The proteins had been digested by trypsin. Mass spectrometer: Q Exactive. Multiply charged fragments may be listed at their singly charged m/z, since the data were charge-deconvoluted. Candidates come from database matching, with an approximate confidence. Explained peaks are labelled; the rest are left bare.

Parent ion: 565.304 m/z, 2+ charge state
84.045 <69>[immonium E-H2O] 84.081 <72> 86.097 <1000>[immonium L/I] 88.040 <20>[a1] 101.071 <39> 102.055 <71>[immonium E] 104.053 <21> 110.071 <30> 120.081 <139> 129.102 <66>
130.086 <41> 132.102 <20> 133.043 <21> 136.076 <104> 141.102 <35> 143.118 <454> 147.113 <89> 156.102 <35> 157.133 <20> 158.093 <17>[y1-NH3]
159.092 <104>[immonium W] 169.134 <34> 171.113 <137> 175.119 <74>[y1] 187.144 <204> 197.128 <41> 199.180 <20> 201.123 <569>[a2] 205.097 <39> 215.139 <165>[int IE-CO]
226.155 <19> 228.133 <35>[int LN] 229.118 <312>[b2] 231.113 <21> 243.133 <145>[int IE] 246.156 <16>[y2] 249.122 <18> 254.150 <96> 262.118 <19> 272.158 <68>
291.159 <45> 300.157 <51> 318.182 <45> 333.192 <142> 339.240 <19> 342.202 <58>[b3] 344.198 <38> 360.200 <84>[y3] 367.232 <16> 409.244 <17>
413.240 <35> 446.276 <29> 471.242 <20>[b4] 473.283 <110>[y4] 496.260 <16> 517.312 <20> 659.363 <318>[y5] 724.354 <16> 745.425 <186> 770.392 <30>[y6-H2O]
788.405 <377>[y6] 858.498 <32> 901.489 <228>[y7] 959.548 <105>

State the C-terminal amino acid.
Arginine, symbol R.

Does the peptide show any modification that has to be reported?
No.

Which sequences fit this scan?
DIIEWLNAR
Estimated probability: 0.99

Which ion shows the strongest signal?
Identity of m/z 86.097: immonium L/I - the immonium ion of leucine or isoleucine.

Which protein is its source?
Serine aminopeptidase S33 domain-containing protein (NEMVEDRAFT_v1g195674, A7T3M9), residues 289 to 297.